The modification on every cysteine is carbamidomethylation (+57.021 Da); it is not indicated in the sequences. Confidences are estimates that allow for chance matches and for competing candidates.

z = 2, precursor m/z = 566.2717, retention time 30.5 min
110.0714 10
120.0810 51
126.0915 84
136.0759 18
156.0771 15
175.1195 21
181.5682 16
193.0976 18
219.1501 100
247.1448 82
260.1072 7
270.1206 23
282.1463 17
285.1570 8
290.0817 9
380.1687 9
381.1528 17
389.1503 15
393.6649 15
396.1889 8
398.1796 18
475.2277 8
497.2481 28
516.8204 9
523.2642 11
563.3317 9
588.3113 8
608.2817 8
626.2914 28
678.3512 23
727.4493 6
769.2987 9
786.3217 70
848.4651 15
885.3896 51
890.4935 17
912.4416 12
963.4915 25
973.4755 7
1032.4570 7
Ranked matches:
  VFVCEVQGGH: good, 90%
Mods: only the fixed ones
Elemental formula: C49H74N14O15S
Theoretical neutral mass: 1130.5179 Da
Bonds covered: 8 of 9
Taxon: Saccharomyces cerevisiae
Observed mass: 1130.529 Da
Peptide ends: one end was not made by the enzyme
Fragment matches:
219.1501: a2
247.1448: b2
786.3217: y7
885.3896: y8
120.0810: F immonium
497.2481: y5
626.2914: y6
270.1206: y3
398.1796: y4
381.1528: y4-NH3
156.0771: y1
389.1503: internal-VCE
393.6649: y7++
110.0714: H immonium
769.2987: y7-NH3
290.0817: internal-CE
380.1687: y4-H2O
608.2817: y6-H2O
285.1570: internal-VQG
260.1072: internal-VC
1032.4570: y9

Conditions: In terms of species, the sample is from Saccharomyces cerevisiae. Experimental condition: material: cells; medium: medium lacking leucine and uracil. The protease here was trypsin. Spectra were acquired by HCD fragmentation; the instrument was Orbitrap Eclipse.